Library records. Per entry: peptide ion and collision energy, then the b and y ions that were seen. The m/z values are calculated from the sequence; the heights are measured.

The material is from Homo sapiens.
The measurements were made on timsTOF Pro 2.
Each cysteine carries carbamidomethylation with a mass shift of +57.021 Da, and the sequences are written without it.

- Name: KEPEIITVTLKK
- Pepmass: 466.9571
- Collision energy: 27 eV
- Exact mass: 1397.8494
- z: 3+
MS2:
(275.208,47) <y2+>; (345.231,30) <y6++>; (388.292,23) <y3+>; (401.773,49) <y7++>
(406.232,31) <b7++>; (484.240,37) <b4+>; (489.340,55) <y4+>; (571.363,32) <y10++>
(588.408,54) <y5+>; (597.324,63) <b5+>; (626.879,30) <b11++>; (689.456,100) <y6+>
(710.408,23) <b6+>; (802.540,45) <y7+>; (811.456,15) <b7+>; (910.524,23) <b8+>
(915.624,7) <y8+>; (1044.666,12) <y9+>

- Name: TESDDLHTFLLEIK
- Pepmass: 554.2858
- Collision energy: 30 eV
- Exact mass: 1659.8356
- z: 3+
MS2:
(231.098,93) <b2+>; (260.197,74) <y2+>; (389.239,75) <y3+>; (502.324,96) <y4+>
(548.183,68) <b5+>; (557.337,61) <y9++>; (615.408,60) <y5+>; (672.364,100) <y11++>
(715.880,97) <y12++>; (762.476,66) <y6+>; (780.401,93) <y13++>; (798.326,66) <b7+>
(863.524,97) <y7+>; (1000.583,65) <y8+>

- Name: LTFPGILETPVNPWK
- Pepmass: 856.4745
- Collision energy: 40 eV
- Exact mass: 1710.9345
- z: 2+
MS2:
(362.207,51) <b3+>; (430.245,100) <y3+>; (516.282,49) <b5+>; (544.288,66) <y4+>
(629.366,84) <b6+>; (740.409,68) <y6+>; (742.450,36) <b7+>; (841.457,54) <y7+>
(970.499,41) <y8+>; (972.540,57) <b9+>; (1083.583,48) <y9+>; (1196.667,53) <y10+>

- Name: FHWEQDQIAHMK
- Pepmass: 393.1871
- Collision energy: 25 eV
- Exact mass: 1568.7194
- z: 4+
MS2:
(243.628,100) <y4++>; (285.135,90) <b2+>; (415.212,69) <y3+>; (471.214,65) <b3+>
(486.249,46) <y4+>; (599.333,38) <y5+>